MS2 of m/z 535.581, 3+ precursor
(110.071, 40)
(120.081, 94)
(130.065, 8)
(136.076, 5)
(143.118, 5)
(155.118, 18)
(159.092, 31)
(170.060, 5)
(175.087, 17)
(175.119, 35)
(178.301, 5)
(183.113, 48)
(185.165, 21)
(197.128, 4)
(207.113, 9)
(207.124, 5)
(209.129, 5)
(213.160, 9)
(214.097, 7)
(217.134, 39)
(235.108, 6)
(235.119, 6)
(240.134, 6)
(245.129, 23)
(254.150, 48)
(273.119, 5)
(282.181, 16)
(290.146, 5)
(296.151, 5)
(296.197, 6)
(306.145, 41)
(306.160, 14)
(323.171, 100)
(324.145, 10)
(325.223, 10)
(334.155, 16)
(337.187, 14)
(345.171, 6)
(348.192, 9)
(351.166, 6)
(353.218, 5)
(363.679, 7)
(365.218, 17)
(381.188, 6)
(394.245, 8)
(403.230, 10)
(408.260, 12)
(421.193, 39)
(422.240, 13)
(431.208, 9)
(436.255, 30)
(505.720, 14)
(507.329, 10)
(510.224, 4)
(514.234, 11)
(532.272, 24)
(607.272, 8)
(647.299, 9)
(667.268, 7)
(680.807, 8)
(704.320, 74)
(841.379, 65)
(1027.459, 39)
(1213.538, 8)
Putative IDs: {"FPFWWHGDEIDR": 0.99}
Modifications: none
Chemical formula: C78H97N19O19
Monoisotopic mass: 1603.7208 Da
Matched intensity: 53%
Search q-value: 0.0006
Residues whose order the peaks leave open: F1-P2
What each peak is:
110.071	H immonium
120.081	F immonium
159.092	W immonium
175.119	y1
217.134	a2
245.129	b2
273.119	y2-NH3
290.146	y2
296.151	internal-WH-CO
306.160	internal-FW-CO
324.145	internal-WH
334.155	internal-FW
403.230	y3
421.193	y7 2+
431.208	internal-PFW
505.720	y8-NH3 2+
510.224	internal-WWH
514.234	y8 2+
532.272	y4
607.272	y9 2+
647.299	y5
680.807	y10 2+
704.320	y6
841.379	y7
1027.459	y8
1213.538	y9

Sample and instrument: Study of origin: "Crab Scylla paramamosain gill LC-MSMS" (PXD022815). Taxon: Scylla paramamosain. The proteins had been digested by trypsin. Precursors were fragmented using HCD; instrument: Orbitrap Fusion Lumos.